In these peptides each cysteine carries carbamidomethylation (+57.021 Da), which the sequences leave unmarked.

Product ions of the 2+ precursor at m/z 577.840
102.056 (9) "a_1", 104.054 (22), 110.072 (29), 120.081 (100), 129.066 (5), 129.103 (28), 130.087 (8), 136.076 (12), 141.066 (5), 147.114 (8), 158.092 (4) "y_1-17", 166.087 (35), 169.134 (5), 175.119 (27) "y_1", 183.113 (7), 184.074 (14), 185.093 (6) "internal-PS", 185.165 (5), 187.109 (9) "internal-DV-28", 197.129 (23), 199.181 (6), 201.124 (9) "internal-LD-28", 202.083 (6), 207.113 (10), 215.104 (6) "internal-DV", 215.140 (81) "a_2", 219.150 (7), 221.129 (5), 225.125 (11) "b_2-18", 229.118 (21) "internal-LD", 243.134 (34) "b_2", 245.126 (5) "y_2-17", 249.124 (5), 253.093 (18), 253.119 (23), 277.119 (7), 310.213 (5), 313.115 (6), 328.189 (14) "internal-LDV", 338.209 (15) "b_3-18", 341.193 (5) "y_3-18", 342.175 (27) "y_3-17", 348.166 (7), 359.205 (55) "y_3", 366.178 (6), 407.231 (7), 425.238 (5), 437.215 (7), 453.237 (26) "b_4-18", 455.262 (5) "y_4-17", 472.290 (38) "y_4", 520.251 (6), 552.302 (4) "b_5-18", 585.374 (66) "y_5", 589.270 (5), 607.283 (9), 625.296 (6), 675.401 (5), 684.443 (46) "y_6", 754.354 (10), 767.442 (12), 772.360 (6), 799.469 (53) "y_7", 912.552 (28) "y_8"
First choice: ELLDVLLPSR [almost certain, 99%]
Modifications: none
Monoisotopic mass: 1153.6707 Da
Share of listed intensity explained: 55%
Taxon: Neurospora crassa
Precursor neutral mass: 1153.665 Da
Order taken from the database: E1-L2, P8-S9

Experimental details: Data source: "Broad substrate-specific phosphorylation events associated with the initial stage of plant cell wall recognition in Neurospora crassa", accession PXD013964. Taxonomy: Neurospora crassa. Sample conditions: strain: FGSC 2489; genotype: wild type; medium: Vogel's salts, pre-grown on 2% sucrose; treatment: D-xylose; dose: 2 mM; time: 2 minute. Protease used: trypsin. The mass spectrometer was Q Exactive.